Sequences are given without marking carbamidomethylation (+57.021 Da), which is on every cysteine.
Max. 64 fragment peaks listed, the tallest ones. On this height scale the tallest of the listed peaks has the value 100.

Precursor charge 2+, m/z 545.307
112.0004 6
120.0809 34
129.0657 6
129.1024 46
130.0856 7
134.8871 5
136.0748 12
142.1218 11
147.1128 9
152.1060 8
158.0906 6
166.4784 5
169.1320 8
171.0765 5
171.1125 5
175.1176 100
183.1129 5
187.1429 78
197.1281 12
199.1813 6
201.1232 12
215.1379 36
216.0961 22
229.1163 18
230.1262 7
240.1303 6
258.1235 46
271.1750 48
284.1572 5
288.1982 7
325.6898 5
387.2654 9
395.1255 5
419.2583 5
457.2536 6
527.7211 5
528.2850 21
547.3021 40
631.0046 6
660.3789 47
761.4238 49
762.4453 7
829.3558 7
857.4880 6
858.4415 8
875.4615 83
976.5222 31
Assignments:
ion	m/z
y1-NH3+	158.09
y1+	175.12
a2+	187.14
b2-H2O+	197.13
b2+	215.14
int(TN)	216.10
y3+	387.27
y4+	547.30
y5+	660.38
y6+	761.42
y7-NH3+	858.44
y7+	875.46
y8+	976.52
Possible sequences:
1. LTNTLCLVR, almost certain, 99%
Neutral mass: 1088.599 Da

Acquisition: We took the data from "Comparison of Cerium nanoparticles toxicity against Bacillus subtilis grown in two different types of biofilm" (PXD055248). The sample was obtained from Bacillus subtilis. Cleavage enzyme: trypsin. Acquisition was done on Q Exactive.